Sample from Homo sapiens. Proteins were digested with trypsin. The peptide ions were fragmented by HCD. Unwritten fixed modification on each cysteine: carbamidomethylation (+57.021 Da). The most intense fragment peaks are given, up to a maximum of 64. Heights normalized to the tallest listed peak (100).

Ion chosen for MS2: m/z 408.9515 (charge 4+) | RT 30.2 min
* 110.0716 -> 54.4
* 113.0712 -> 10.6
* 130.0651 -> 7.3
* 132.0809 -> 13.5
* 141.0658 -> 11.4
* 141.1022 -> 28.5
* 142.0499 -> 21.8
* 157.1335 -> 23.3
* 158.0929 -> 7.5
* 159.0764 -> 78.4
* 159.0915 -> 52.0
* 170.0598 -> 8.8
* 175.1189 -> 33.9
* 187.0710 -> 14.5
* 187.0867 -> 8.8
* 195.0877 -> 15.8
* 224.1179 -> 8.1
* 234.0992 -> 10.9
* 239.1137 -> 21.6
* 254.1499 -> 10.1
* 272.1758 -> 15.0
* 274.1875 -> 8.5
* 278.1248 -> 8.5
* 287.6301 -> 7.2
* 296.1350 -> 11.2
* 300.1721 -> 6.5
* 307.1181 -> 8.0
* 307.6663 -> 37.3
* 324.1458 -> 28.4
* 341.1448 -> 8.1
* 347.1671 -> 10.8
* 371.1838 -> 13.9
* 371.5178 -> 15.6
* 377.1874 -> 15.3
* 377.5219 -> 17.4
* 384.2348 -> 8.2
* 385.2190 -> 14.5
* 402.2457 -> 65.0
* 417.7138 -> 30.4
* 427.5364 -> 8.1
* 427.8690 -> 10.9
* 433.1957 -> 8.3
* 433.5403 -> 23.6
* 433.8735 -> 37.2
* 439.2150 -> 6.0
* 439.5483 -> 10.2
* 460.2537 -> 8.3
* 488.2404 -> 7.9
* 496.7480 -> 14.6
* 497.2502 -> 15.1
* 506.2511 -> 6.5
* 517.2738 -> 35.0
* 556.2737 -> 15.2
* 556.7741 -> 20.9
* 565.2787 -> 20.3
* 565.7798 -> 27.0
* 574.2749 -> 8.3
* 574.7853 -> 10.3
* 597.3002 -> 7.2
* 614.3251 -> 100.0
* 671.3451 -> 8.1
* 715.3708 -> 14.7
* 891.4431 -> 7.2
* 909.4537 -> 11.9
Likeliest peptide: N[+0.9840]ALWHTGHTPDQVR - 0.99
Formula: C71H105N23O22 | Mass error: -2.2 ppm | Explained intensity: 64% | Backbone bonds with an ion: 8 of 13 | From protein: Thrombospondin-3 (THBS3, P49746) | Organism: Homo sapiens | Stretches of unproven order: N1-A2, L3-T6, G7-H8
Peak annotations: {"175.1189": "y1", "274.1875": "y2", "402.2457": "y3", "517.2738": "y4", "614.3251": "y5", "307.6663": "y5^2", "715.3708": "y6", "909.4537": "y8", "187.0710": "b2", "158.0929": "y1-NH3", "384.2348": "y3-H2O", "385.2190": "y3-NH3", "597.3002": "y5-NH3", "417.7138": "y7-H2O^2", "891.4431": "y8-H2O", "496.7480": "y9-H2O^2", "565.2787": "y10-H2O^2", "159.0764": "a2", "195.0877": "int(GH)", "239.1137": "int(HT)", "272.1758": "int(LW-CO)", "278.1248": "int(HTG-H2O)", "296.1350": "int(HTG)", "300.1721": "int(LW)", "324.1458": "int(WH)", "341.1448": "int(PDQ)", "433.1957": "int(HTGH)", "110.0716": "Imm-H", "159.0915": "Imm-W", "497.2502": "y9-H2O^2 isotope", "565.7798": "y10-H2O^2 isotope"}